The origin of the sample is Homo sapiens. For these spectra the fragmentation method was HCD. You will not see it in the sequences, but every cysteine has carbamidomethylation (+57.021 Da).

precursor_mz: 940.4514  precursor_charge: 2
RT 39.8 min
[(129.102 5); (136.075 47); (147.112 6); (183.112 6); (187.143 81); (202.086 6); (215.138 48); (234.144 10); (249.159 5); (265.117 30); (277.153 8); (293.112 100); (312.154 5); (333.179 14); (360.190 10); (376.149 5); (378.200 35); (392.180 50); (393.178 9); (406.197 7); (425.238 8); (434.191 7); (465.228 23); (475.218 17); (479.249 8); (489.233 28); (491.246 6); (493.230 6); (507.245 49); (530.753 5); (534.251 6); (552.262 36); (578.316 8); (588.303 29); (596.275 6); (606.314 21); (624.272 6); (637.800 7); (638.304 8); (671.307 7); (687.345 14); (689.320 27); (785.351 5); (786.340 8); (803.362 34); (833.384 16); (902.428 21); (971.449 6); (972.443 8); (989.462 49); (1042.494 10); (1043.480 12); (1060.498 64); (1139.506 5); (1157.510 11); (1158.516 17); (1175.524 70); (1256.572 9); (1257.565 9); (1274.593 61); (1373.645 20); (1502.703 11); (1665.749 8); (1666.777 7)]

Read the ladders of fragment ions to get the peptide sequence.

A neutral mass of 1878.888 Da follows from the precursor at m/z 940.4514 with charge 2+.

The y ions, taken from the C-terminus, build up from water plus a proton (19.018):
y1 147.112: +128.094 = K
y2 234.144: +87.032 = S
y? 465.228: +231.084 = a mass that would fit A + C(+57.02)
y? 552.262: +87.034 = S
y? 689.320: +137.058 = H
y? 803.362: +114.042 = N
y? 902.428: +99.066 = V
y? 989.462: +87.034 = S
y? 1060.498: +71.036 = A
y? 1175.524: +115.026 = D
y? 1274.593: +99.069 = V
The last y ion falls 605.30 short of MH+, which corresponds to a gap, left open

We read the b series from the N-terminus, starting from a proton (1.007):
b2 215.138: +214.131 = a mass that would fit L/I + T
b3 378.200: +163.062 = Y
b4 507.245: +129.045 = E
b5 606.314: +99.069 = V
b? 1502.703: +896.389 = a gap, left open

Between the cleavages of b 1502.703 and y 465.228, by the precursor mass: 87.03 = S
Between the cleavages of b 1502.703 and y 234.144, by the precursor mass: 144.06 = a mass that would fit G + S

What the steps support is [214.131 Da]YEVVDASVNHSS[144.06 Da]SK; they leave the rest open.

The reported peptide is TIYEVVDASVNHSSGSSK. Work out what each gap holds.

The gap of 214.131 is TI, calculated 214.132.
The gap of 144.06 is GS, calculated 144.053.
Total: 1878.896 Da calculated, 1878.888 Da from the precursor.

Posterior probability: 99%
Marked peaks: 147.11 y1, 234.14 y2, 465.23 y5, 552.26 y6, 689.32 y7, 803.36 y8, 902.43 y9, 989.46 y10, 1060.50 y11, 530.75 y11++, 1175.52 y12, 1274.59 y13, 637.80 y13++, 833.38 y16++, 215.14 b2, 378.20 b3, 507.25 b4, 606.31 b5, 1502.70 b14, 129.10 y1-H2O, 534.25 y6-H2O, 671.31 y7-H2O, 785.35 y8-H2O, 786.34 y8-NH3, 971.45 y10-H2O, 972.44 y10-NH3, 1042.49 y11-H2O, 1043.48 y11-NH3, 1157.51 y12-H2O, 1256.57 y13-H2O, 1257.57 y13-NH3, 360.19 b3-H2O, 489.23 b4-H2O, 588.30 b5-H2O, 187.14 a2, 479.25 a4, 578.32 a5, 249.16 int. IY-CO, 265.12 int. YE-CO, 277.15 int. IY, 293.11 int. YE, 392.18 int. YEV, 406.20 int. IYE, 491.25 int. YEVV, 136.08 imm. Y, 638.30 y13++ M+1